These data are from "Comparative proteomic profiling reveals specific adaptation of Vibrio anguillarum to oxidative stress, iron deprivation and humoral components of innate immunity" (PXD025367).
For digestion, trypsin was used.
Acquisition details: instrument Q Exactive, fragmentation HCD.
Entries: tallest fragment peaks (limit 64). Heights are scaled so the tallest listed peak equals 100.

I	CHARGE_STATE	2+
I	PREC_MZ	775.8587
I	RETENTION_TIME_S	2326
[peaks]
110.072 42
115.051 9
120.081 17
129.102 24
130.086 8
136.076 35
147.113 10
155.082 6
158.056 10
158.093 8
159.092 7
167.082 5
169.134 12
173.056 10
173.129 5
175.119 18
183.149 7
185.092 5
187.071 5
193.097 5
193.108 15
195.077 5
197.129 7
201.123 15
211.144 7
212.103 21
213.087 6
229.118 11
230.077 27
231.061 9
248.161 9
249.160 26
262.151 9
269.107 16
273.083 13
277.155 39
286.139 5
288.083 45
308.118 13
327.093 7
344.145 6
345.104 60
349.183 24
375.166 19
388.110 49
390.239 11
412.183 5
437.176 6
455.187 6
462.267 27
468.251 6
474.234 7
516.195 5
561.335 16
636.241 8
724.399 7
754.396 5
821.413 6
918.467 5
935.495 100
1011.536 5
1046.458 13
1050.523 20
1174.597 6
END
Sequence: (+43.01)-GGDDLDPNYVLSSR (fairly confident, 85%); else other (doubtful, 15%)
Calculated mass: 1549.7009 Da
Matched intensity: 44%
Order not fixed by the main ion series: G1-G2, P7-N8
Interpreted peaks:
* 136.076 = immonium Y
* 158.056 = b2
* 158.093 = y1-NH3
* 175.119 = y1
* 262.151 = y2
* 273.083 = b3
* 288.083 = int. GDD
* 344.145 = int. DDL
* 349.183 = y3
* 375.166 = int. PNY
* 388.110 = b4
* 462.267 = y4
* 468.251 = y8²⁺
* 474.234 = int. PNYV
* 561.335 = y5
* 724.399 = y6
* 821.413 = y7-NH3
* 918.467 = y8-NH3
* 935.495 = y8
* 1050.523 = y9